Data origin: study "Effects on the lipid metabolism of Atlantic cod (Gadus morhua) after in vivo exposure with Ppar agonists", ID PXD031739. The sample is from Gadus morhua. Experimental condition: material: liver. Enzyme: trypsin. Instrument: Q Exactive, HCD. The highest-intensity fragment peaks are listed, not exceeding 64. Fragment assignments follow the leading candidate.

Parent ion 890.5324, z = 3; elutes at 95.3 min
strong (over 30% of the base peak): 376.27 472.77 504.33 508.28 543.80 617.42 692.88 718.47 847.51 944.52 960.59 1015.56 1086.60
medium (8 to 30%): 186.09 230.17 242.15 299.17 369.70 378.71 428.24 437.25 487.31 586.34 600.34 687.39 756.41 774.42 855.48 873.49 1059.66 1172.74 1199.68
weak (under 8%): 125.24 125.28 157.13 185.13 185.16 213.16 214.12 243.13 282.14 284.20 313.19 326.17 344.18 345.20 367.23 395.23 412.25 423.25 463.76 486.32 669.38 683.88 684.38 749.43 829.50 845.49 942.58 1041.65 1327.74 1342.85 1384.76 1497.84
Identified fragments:
376.27: y1 +K(+229.16)
504.33: y2 +Q
617.42: y3 +L
718.47: y4 +T
847.51: y5 +E
960.59: y6 +L
1059.66: y7 +V
1172.74: y8 +L
1342.85: y10 +GL
345.20: b1 +(+229.16)-D
586.34: b3 +QL
687.39: b4 +T
774.42: b5 +S
873.49: b6 +V
944.52: b7 +A
1015.56: b8 +A
1086.60: b9 +A
1199.68: b10 +L
1327.74: b11 +Q
1384.76: b12 +G
1497.84: b13 +L
486.32: y2-H2O
487.31: y2-NH3
829.50: y5-H2O
942.58: y6-H2O
1041.65: y7-H2O
669.38: b4-H2O
756.41: b5-H2O
855.48: b6-H2O
845.49: a6
157.13: internal AL-CO
185.13: internal AL
185.16: internal LV-CO
186.09: internal QG
213.16: internal LV
214.12: internal AAA
242.15: internal QL
243.13: internal LE
284.20: internal GLL
299.17: internal LQG
313.19: internal ALQ
326.17: internal LET-H2O
344.18: internal LET
412.25: internal LQGL
230.17: intact tag
Peptide matches:
  (+229.16)-DQLTSVAAALQGLLVLETLQK(+229.16) - 99%
Modified residues: a TMT 6/10/11-plex tag on the N-terminus and a TMT 6/10/11-plex tag on K21 | Calculated monoisotopic mass: 2668.5781 Da | Error: -1.0 ppm | Share of listed intensity explained: 63% | Bonds covered: 19 of 20 | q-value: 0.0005 | From protein: C-type lectin domain-containing protein (A0A8C5ACS5) | Position in protein: 226-246 | Taxon: Gadus morhua | Measured neutral mass: 2668.575 Da | Order not fixed by the main ion series: Q2-L3